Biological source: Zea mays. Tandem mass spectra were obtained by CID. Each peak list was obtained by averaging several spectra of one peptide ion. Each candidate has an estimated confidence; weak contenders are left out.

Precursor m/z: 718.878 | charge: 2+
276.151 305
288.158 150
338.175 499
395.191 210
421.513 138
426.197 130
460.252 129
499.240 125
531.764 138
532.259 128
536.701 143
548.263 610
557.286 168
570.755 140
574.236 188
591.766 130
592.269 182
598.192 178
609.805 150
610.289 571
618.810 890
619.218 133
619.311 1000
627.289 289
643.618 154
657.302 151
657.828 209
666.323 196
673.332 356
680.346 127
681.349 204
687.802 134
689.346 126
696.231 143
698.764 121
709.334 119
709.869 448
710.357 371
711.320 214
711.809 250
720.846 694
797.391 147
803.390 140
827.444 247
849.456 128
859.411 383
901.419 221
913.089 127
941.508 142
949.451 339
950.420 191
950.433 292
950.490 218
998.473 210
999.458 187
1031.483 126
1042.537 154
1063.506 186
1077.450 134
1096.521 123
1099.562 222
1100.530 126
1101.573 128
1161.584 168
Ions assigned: y(2) = 276.151, b(3) = 338.175, b(4) = 395.191, b(10)^2 = 531.764, b(10)^2 M+1 = 532.259, b(6)-H2O = 592.269, y(11)-H2O^2 = 609.805, b(6) = 610.289, y(11)^2 = 618.810, y(11)^2 M+1 = 619.311, internal-PQNLVE = 681.349, b(7)-H2O = 689.346, prec-H2O^2 = 709.869, prec-NH3^2 = 710.357, y(7) = 827.444, y(8) = 941.508, b(9) = 949.451, y(9) = 1042.537, y(10) = 1099.562, b(11) = 1161.584
Possible sequences:
1) SIHGTNPQNLVEK: 0.99
Calculated mass: 1435.7419 Da | Explained intensity: 43% | Residues the ladder does not order: S1-I2, P7-N9, E12-K13